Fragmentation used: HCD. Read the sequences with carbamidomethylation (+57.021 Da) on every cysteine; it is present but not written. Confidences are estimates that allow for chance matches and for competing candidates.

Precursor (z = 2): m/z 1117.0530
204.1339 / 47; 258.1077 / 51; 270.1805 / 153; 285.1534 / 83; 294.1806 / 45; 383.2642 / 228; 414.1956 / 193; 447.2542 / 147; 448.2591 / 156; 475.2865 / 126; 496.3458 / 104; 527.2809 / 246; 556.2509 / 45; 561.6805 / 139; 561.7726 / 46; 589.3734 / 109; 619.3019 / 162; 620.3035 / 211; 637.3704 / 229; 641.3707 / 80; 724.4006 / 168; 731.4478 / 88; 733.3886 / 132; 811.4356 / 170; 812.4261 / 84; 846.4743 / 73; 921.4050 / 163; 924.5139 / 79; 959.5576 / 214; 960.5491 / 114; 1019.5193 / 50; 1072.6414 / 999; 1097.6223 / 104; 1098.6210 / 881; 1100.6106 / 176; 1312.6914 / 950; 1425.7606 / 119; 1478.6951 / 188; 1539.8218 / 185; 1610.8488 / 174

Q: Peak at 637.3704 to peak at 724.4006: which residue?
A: Here the gap is 87.0302, a match for serine (S) with its residue mass of 87.0320.

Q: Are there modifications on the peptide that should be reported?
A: No, there is none to report.

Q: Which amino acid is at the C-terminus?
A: Lysine [K].

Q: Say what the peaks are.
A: 294.18: y2 +FK, 637.37: y5 +PFV, 724.40: y6 +S, 811.44: y7 +S, 924.51: y8 +I, 1312.69: y11 +PYQ, 1425.76: y12 +L, 1539.82: y13 +N, 1610.85: y14 +A, 921.41: b8, 846.47: y15-H2O++, 285.15: int. VAN

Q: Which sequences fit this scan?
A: FDTCVANLPYQISSPFVFK [99%]

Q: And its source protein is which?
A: Dimethyladenosine transferase (DIMT1, Q9UNQ2), residues 122 to 140.

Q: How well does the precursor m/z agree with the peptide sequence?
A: Against the calculated m/z of 1117.0535, the error is -0.5 ppm.